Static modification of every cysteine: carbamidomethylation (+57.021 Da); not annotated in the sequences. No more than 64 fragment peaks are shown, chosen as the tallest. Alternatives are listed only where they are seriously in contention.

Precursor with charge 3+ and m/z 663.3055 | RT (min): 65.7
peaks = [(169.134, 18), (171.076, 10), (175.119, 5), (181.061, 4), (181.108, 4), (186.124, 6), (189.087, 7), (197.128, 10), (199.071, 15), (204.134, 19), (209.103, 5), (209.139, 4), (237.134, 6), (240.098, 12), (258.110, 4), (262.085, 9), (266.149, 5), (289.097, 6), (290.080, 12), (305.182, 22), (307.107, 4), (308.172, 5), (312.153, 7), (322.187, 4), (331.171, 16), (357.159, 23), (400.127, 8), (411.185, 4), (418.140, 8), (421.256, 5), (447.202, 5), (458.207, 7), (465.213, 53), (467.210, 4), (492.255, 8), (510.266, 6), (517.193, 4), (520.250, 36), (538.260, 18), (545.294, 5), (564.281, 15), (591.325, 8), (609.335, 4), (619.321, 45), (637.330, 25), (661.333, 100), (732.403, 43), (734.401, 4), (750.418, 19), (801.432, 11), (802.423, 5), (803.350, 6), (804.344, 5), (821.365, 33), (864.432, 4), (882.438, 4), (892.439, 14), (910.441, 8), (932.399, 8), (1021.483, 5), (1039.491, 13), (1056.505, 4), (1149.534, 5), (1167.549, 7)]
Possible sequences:
* ESLAHVLCEQCPVCTGK 99%
PTMs: only the fixed ones; Formula: C81H134N24O28S3; Monoisotopic mass: 1986.8962 Da; Precursor error: -0.7 ppm; Organism: Cupriavidus metallidurans; Observed mass: 1986.895 Da
Marked peaks: int PV-28 at 169.134 | int AH-28 at 181.108 | y2-18 at 186.124 | a2 at 189.087 | int PV at 197.128 | b2-18 at 199.071 | y2 at 204.134 | int AH at 209.103 | int HV-28 at 209.139 | int HV at 237.134 | int EQ-18 at 240.098 | int EQ at 258.110 | int CT at 262.085 | int QC at 289.097 | int CE at 290.080 | y3 at 305.182 | int AHV at 308.172 | b3-18 at 312.153 | int LAH at 322.187 | y6(2+) at 331.171 | int CPV at 357.159 | int CEQ-18 at 400.127 | y7(2+) at 411.185 | int CEQ at 418.140 | int LAHV at 421.256 | y4-18 at 447.202 | int PVCT at 458.207 | y4 at 465.213 | a5 at 510.266 | int CPVC at 517.193 | b9(2+) at 520.250 | b5 at 538.260 | y5 at 564.281 | a6 at 609.335 | b6-18 at 619.321 | b6 at 637.330 | y6 at 661.333 | b7-18 at 732.403 | b7 at 750.418 | y7-18 at 803.350 | y7-17 at 804.344 | y7 at 821.365 | b8-18 at 892.439 | b8 at 910.441 | y8-17 at 932.399 | b9-18 at 1021.483 | b9 at 1039.491 | b10-18 at 1149.534 | b10 at 1167.549

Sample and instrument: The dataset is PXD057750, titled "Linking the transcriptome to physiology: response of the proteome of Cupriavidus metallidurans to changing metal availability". Derived from Cupriavidus metallidurans CH34. Experimental condition: medium: Tris-buffered mineral salt medium with sodium gluconate. Proteolysis: trypsin. Which instrument and fragmentation? Orbitrap Exploris 480 and HCD.